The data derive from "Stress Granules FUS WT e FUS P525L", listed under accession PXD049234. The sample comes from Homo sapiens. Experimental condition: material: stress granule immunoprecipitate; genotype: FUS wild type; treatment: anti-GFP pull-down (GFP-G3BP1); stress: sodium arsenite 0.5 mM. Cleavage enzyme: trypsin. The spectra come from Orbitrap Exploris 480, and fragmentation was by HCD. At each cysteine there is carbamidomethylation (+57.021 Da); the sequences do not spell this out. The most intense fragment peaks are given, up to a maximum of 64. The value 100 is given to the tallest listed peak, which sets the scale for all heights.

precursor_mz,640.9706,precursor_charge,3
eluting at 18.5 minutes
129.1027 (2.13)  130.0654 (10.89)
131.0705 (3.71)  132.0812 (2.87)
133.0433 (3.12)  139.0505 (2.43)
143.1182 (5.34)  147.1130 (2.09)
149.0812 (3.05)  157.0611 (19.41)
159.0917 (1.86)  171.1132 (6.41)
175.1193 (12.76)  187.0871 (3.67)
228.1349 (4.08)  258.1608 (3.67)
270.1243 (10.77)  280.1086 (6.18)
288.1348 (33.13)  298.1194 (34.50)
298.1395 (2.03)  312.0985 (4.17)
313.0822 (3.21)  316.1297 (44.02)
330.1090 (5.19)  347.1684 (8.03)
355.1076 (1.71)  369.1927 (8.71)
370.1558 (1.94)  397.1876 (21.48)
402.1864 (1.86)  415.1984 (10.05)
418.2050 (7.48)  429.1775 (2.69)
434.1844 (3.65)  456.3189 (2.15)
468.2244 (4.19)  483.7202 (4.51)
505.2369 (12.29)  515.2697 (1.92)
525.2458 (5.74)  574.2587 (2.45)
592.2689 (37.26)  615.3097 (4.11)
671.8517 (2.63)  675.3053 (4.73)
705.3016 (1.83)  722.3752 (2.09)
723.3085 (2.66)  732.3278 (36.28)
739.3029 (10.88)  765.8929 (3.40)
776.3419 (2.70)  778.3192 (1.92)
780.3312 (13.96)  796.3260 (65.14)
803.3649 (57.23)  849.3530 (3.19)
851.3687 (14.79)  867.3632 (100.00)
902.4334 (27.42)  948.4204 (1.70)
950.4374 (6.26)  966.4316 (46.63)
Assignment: ETCSTLAESPRN[+0.9840]GLQEK
P(correct): 0.65
Other candidates: another sequence or form (0.35)
Matched peaks:
y1-H2O 129.10
imm(C(cam)) 133.04
y1 147.11
y9++ 515.27
y11++ 615.31
y12++ 671.85
y13++ 722.38
y14++ 765.89